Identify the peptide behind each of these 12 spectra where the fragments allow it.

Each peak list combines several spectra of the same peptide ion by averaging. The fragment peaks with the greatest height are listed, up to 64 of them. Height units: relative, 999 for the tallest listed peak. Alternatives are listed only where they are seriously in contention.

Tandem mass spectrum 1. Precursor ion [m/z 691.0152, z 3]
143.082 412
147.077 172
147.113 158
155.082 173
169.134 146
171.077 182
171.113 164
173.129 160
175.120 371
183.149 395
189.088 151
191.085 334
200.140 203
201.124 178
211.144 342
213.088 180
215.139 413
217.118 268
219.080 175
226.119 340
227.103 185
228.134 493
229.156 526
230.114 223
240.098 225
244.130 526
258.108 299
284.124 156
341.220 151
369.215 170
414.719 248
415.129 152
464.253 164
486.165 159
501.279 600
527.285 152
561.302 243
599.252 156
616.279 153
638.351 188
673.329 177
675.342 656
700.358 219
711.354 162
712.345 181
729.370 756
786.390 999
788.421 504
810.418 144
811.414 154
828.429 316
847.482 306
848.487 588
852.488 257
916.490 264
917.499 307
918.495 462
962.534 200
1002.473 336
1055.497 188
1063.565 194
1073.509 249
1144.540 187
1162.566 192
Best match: QMDGAILVVAATDGPMPQTR (probable)
Peak identities:
786.390 → y_7
729.370 → b_7
501.279 → y_4
244.130 → internal AAT
175.120 → y_1
226.119 → internal AAT-H2O
1002.473 → y_9
828.429 → b_8
1073.509 → y_10
1055.497 → y_10-H2O
1144.540 → y_11
712.345 → b_7-NH3
711.354 → b_7-H2O
486.165 → b_5-NH3
599.252 → b_6-NH3
811.414 → b_8-NH3
616.279 → b_6
415.129 → b_4-NH3
341.220 → internal VVAA
810.418 → b_8-H2O

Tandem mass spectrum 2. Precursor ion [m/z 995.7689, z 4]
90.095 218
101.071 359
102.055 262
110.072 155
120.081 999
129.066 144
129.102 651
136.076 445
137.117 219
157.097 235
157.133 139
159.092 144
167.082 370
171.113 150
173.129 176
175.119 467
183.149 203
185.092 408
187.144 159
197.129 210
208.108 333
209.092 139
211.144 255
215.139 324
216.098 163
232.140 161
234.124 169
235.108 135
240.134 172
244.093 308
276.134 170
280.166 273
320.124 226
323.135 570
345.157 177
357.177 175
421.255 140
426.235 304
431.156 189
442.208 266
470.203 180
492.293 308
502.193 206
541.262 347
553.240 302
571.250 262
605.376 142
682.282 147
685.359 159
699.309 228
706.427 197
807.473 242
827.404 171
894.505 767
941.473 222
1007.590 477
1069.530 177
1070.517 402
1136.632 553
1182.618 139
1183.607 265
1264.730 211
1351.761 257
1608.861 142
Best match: QPN[+0.9840]FTEKLELPSLQDFGALLEEQSKEISTTIAFVR (likely) or QPNFTEKLELPSLQ[+0.9840]DFGALLEEQSKEISTTIAFVR (unlikely)
Peak identities, assuming the first:
120.081 → Imm-F
894.505 → y_8
323.135 → b_3-H2O
1136.632 → y_10
1007.590 → y_9
175.119 → y_1
185.092 → internal PS
1070.517 → b_9-H2O
167.082 → internal PS-H2O
101.071 → a_1
541.262 → internal PSLQD
208.108 → b_2-H2O
215.139 → internal TI
244.093 → internal QD
492.293 → y_4
426.235 → internal PSLQ
1183.607 → b_10-H2O
102.055 → Imm-E
571.250 → b_5-H2O
1351.761 → y_12
211.144 → internal LP
807.473 → y_7
157.097 → internal PS-CO
320.124 → internal DFG
941.473 → b_8-H2O
1264.730 → y_11
197.129 → internal TI-H2O
183.149 → internal LP-CO
706.427 → y_6
470.203 → b_4-H2O
357.177 → internal LQD
276.134 → internal FGA
216.098 → internal QS
187.144 → internal TI-CO
129.066 → internal GA
1608.861 → y_14
605.376 → y_5
421.255 → y_3
209.092 → b_2-NH3

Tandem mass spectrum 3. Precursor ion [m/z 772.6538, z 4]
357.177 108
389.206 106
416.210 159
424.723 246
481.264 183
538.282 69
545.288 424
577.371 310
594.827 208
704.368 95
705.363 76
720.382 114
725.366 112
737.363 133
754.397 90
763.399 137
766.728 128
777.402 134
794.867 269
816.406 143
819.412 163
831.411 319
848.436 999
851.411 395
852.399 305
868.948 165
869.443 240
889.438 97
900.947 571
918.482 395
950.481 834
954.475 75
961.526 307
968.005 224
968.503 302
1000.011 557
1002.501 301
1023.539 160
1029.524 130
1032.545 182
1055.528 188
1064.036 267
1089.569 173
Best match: QNHINLGAIQVVVLDEADRM[+15.9949]YDLGFIK (probable)
Peak identities:
848.436 → b_8
950.481 → y_16^2
900.947 → y_15^2
1000.011 → y_17^2
545.288 → b_10^2
851.411 → y_14^2
918.482 → y_16-CH4SO^2
831.411 → b_8-NH3
577.371 → y_5
961.526 → b_9
968.503 → y_17-CH4SO^2 iso1
1002.501 → y_8
794.867 → y_13^2
1064.036 → y_18^2
424.723 → b_8^2
869.443 → y_15-CH4SO^2 iso1
968.005 → y_17-CH4SO^2
594.827 → b_11^2
1055.528 → y_18-NH3^2
481.264 → b_9^2
1089.569 → b_10
868.948 → y_15-CH4SO^2
819.412 → y_14-CH4SO^2
416.210 → b_8-NH3^2
777.402 → b_7
737.363 → y_12^2
720.382 → b_6
389.206 → b_7^2
705.363 → y_12-CH4SO^2

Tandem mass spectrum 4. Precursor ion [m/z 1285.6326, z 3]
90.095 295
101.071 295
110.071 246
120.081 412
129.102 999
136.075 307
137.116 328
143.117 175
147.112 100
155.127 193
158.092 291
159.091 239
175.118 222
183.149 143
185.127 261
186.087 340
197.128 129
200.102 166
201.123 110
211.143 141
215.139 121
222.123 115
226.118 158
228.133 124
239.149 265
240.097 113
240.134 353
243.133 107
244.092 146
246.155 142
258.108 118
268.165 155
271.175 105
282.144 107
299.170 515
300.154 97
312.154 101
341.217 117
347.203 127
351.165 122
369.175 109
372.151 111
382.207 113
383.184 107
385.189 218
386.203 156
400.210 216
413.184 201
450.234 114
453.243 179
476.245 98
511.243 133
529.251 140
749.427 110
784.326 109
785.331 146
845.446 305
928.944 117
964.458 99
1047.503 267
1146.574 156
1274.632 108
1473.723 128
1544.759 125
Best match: QKEQFSDGVGYSWIDTLKEVAAQQVSDQQLETAR (probable)
Peak identities:
120.081 → b_2-H2O^2
240.134 → b_2-NH3
136.075 → Imm-Y
845.446 → y_7
101.071 → a_1
158.092 → y_1-NH3
1047.503 → y_9
239.149 → b_2-H2O
159.091 → Imm-W
175.118 → y_1
386.203 → b_3
1146.574 → y_10
246.155 → y_2
1473.723 → y_13
347.203 → y_3
1544.759 → y_14
372.151 → internal DQQ
369.175 → b_3-NH3
1274.632 → y_11
282.144 → internal EVA-H2O
476.245 → y_4
300.154 → internal EVA

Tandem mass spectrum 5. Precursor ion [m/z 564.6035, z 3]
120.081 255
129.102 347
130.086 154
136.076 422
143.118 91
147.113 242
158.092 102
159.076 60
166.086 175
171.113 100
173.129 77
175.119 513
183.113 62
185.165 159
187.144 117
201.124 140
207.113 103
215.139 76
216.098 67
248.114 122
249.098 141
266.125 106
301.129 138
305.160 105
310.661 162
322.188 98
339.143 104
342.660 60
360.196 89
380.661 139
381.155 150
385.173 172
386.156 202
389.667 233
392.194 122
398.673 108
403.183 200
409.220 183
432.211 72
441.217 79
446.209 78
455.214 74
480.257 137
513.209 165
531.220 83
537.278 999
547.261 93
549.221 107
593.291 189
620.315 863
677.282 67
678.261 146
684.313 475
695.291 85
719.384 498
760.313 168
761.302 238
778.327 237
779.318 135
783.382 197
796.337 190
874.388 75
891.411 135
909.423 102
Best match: QHHYETIVM[+15.9949]GASFR (confident)
Peak identities:
537.278 → y_5
620.315 → y_6-CH4SO
175.119 → y_1
719.384 → y_7-CH4SO
684.313 → y_6
136.076 → Imm-Y
120.081 → Imm-F
778.327 → b_6-H2O
389.667 → b_6-H2O^2
386.156 → b_3-NH3
403.183 → b_3
783.382 → y_7
796.337 → b_6
409.220 → y_3
385.173 → b_3-H2O
310.661 → y_6-CH4SO^2
678.261 → b_5-NH3
249.098 → b_2-NH3
301.129 → internal HY
480.257 → y_4
891.411 → b_7-H2O
779.318 → b_6-NH3
248.114 → b_2-H2O
392.194 → y_7^2
187.144 → internal TI-CO
398.673 → b_6^2
549.221 → b_4-NH3
266.125 → b_2
305.160 → y_2-NH3
339.143 → b_5-H2O^2
158.092 → y_1-NH3
909.423 → b_7
322.188 → y_2
360.196 → y_7-CH4SO^2
695.291 → b_5
531.220 → internal HYET
446.209 → b_7-H2O^2
215.139 → internal TI
455.214 → b_7^2
677.282 → b_5-H2O
216.098 → internal GAS
342.660 → y_6^2
159.076 → internal AS

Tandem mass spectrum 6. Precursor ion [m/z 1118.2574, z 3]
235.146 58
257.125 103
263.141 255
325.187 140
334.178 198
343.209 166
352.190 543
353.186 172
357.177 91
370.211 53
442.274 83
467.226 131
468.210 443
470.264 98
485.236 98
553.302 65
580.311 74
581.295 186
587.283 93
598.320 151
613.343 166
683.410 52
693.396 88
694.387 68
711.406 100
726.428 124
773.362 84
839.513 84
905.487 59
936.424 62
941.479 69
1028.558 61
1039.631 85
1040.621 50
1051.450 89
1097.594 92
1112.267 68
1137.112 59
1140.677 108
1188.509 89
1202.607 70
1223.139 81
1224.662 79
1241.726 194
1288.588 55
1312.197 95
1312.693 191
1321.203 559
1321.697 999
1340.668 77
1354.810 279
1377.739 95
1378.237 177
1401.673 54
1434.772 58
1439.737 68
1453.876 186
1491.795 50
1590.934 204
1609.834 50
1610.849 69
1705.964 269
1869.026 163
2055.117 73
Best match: Q[+0.9840]AGIDLLPVGDFAWYDHVLTTSLLLGNVPAR (confident)
Peak identities:
1321.697 → y_24^2 iso1
1321.203 → y_24^2
468.210 → b_5-H2O
1354.810 → y_13
1705.964 → y_16
1590.934 → y_15
1241.726 → y_12
1312.693 → y_24-NH3^2
1453.876 → y_14
581.295 → b_6-H2O
1378.237 → y_25^2 iso1
353.186 → b_4-H2O
343.209 → y_3
613.343 → y_6
1869.026 → y_17
726.428 → y_7
1140.677 → y_11
1377.739 → y_25^2
1312.197 → y_24-H2O^2
587.283 → internal PVGDFA
357.177 → internal AGID
1039.631 → y_10
839.513 → y_8
442.274 → y_4
1223.139 → y_22^2
2055.117 → y_18
1112.267 → prec-H2O^3
1137.112 → y_20^2
1491.795 → y_27^2
1040.621 → y_10 iso1

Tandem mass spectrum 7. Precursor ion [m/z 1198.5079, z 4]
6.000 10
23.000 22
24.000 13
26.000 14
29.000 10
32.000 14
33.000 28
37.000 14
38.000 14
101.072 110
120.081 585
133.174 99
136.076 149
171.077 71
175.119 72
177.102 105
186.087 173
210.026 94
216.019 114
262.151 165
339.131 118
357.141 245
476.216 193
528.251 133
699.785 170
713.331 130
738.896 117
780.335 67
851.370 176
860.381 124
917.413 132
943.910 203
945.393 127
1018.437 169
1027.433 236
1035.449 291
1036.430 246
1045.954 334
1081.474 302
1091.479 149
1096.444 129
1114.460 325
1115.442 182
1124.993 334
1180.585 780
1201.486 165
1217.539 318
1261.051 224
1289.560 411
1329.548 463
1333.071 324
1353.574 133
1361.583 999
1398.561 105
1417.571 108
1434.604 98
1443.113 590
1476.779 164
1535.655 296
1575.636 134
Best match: Q[-17.0265]TSGFGQHGSGSSQSTGFGQYGSGSGQSAGFGQHGSGSGQSSGFGQHESR (probable)
Peak identities:
1361.583 → y_29^2
1443.113 → y_30^2
120.081 → Imm-F
1329.548 → b_14
1289.560 → y_27^2
1045.954 → y_21^2
1124.993 → y_23^2
1114.460 → b_12
1333.071 → y_28^2
1217.539 → y_25^2
1081.474 → y_22^2
1535.655 → y_32^2
357.141 → b_4
1027.433 → b_11
1261.051 → y_26^2
943.910 → y_19^2
851.370 → y_17^2
186.087 → internal GQ
699.785 → b_15-H2O^2
1201.486 → b_13
262.151 → y_2
136.076 → Imm-Y
1091.479 → y_10
528.251 → y_4
713.331 → y_6
1096.444 → b_12-H2O
945.393 → b_20-NH3^2
339.131 → b_4-H2O
101.072 → Imm-Q
1398.561 → b_15-H2O
1434.604 → y_30-NH3^2
175.119 → y_1

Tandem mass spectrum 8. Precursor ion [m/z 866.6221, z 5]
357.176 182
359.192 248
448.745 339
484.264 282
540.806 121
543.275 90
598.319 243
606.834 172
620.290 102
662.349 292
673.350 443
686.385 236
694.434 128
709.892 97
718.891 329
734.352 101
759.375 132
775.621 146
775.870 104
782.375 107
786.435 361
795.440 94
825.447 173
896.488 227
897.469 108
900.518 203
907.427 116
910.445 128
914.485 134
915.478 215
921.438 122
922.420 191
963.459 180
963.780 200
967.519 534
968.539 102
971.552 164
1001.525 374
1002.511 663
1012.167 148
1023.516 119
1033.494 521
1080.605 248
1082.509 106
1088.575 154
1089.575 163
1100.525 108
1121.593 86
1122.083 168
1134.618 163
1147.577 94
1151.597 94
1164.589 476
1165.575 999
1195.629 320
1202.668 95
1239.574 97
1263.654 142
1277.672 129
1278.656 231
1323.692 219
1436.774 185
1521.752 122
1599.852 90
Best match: QDTVLASNTSTIPISELANALERPENFC[+57.0215]GM[+15.9949]HFFNPVHR (possible)
Peak identities:
1033.494 → y_26^3
963.780 → y_24^3 iso1
963.459 → y_24^3
1100.525 → b_11-H2O

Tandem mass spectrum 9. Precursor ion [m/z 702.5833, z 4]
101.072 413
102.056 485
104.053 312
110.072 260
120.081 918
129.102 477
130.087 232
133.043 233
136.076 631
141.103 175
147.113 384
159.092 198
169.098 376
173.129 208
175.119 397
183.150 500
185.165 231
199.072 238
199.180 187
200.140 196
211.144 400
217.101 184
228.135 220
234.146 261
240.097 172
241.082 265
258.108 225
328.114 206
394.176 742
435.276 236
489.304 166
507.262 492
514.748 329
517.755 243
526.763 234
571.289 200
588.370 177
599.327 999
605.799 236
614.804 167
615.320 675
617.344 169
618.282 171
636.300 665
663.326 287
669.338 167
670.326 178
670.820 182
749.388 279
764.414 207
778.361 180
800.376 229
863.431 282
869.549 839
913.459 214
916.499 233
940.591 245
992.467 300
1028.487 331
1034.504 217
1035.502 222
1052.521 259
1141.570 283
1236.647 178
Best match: PLFSSHMIDLSEESLQEN[+0.9840]IEIC[+57.0215]SK (confident)
Peak identities:
120.081 → Imm-F
394.176 → y_3
636.300 → y_5
183.150 → a_2
507.262 → y_4
102.056 → Imm-E
129.102 → y_1-H2O
101.072 → Imm-Q
211.144 → b_2
147.113 → y_1
1028.487 → b_9
514.748 → b_9^2
104.053 → Imm-M
1141.570 → b_10
749.388 → y_6
234.146 → y_2
110.072 → Imm-H
605.799 → b_11-H2O^2
133.043 → Imm-C(cam)
130.087 → y_1-NH3
800.376 → b_7
258.108 → internal QE
913.459 → b_8
571.289 → b_10^2
670.820 → b_12-H2O^2 iso1
778.361 → b_14-H2O^2
670.326 → b_12-H2O^2
240.097 → internal QE-H2O
669.338 → b_6
614.804 → b_11^2

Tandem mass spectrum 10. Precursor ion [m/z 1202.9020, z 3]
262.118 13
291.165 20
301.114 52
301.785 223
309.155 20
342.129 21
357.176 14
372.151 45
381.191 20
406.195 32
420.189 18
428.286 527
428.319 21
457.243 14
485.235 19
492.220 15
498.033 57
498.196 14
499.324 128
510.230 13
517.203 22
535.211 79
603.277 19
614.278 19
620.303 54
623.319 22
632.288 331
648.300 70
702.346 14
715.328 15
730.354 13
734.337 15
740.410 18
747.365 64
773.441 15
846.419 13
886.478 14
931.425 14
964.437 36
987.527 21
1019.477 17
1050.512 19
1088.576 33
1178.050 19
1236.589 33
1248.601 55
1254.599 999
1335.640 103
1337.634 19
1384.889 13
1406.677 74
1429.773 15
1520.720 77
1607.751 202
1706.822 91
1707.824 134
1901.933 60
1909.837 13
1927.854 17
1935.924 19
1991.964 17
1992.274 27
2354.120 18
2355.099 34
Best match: PM[+15.9949]FVKGAN[+0.9840]FDKYAGQDIVSN[+0.9840]ASC[+57.0215]TTNC[+57.0215]LAPLAK (probable)
Peak identities:
428.286 → y_4
1707.824 → y_16
499.324 → y_5
1335.640 → y_12
1406.677 → y_13
1248.601 → y_11
301.114 → internal GQD
372.151 → internal AGQD
2355.099 → y_22
1088.576 → y_10
987.527 → y_9
1935.924 → y_18
1178.050 → y_22^2
420.189 → internal YAGQ
357.176 → internal QDI
886.478 → y_8
730.354 → b_7-NH3

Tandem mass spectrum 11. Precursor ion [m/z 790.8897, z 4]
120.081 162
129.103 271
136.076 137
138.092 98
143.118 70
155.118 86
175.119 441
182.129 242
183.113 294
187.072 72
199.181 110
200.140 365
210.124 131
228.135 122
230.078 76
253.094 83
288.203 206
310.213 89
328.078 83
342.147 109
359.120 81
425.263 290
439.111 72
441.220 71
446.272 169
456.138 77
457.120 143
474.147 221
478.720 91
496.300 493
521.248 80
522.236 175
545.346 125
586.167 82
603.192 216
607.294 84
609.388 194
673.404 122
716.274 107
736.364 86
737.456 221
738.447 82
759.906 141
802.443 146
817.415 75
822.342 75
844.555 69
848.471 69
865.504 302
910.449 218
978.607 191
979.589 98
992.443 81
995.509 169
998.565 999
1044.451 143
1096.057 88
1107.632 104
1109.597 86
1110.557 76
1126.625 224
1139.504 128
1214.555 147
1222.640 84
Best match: Q[-17.0265]VMVYTHDSIGLGEDGPTHQPVEQIASLR (probable)
Peak identities:
175.119 → y_1
183.113 → a_2
288.203 → y_2
446.272 → y_4
1214.555 → b_11
1044.451 → b_9
136.076 → Imm-Y
1139.504 → b_10-H2O
342.147 → b_3
441.220 → b_4

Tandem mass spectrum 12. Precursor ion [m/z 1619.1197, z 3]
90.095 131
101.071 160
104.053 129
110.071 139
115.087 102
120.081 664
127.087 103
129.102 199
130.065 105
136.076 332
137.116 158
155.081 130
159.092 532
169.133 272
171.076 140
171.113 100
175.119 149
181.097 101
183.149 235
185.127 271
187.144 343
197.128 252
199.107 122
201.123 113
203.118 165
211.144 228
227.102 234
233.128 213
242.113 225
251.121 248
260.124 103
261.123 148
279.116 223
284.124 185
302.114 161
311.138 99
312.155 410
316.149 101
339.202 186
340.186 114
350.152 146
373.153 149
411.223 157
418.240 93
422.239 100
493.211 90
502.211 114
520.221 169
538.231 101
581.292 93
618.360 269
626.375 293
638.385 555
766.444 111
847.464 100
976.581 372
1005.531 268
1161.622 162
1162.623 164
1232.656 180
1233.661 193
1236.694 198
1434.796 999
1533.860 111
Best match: QQFSNPANPEIHEKTTGPEIWEDTDGQVDVFIAGVGTGGTLTGVSR (possible)
Peak identities:
120.081 → Imm-F
159.092 → Imm-W
1005.531 → y_11
1233.661 → y_14 iso1
1232.656 → y_14
1162.623 → y_13 iso1
1161.622 → y_13
101.071 → a_1
175.119 → y_1
110.071 → Imm-H
847.464 → y_9
418.240 → y_4

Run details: Sampled organism(s): Escherichia coli. Peptides were fragmented with HCD.